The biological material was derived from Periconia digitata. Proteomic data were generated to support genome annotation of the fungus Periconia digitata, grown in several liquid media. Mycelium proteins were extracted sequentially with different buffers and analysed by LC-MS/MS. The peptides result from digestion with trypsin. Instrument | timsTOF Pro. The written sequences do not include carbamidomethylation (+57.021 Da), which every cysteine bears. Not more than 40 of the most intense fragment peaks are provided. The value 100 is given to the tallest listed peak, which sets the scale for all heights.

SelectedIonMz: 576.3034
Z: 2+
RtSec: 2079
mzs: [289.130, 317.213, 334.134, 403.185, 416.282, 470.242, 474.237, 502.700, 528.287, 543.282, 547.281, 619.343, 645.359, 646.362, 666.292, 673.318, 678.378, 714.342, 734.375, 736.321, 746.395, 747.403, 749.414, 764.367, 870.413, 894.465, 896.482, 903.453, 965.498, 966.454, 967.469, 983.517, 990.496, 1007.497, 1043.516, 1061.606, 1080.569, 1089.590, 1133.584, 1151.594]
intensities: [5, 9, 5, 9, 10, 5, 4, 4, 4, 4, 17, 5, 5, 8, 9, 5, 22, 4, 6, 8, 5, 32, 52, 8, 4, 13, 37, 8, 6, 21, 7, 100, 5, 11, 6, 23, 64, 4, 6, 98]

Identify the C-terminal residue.
Lysine, i.e. K.

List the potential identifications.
{"APSFAFDVLGK": "99%"}

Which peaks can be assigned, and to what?
m/z 317.213: y3
m/z 416.282: y4
m/z 474.237: b5
m/z 678.378: y6
m/z 736.321: b7
m/z 749.414: y7
m/z 896.482: y8
m/z 965.498: y9-18
m/z 983.517: y9
m/z 1080.569: y10

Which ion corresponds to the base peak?
The signal at m/z 983.517 is annotated y9: the last 9 residues (SFAFDVLGK), charge 1+.

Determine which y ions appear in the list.
y3, y4, y6, y7, y8, y9 and y10.

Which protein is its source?
ER membrane protein complex subunit 1 (PDIGIT_LOCUS14201, A0A9W4XRJ9), residues 890 to 900.

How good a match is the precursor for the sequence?
m/z calculated: 576.3084. Resulting error: -8.7 ppm.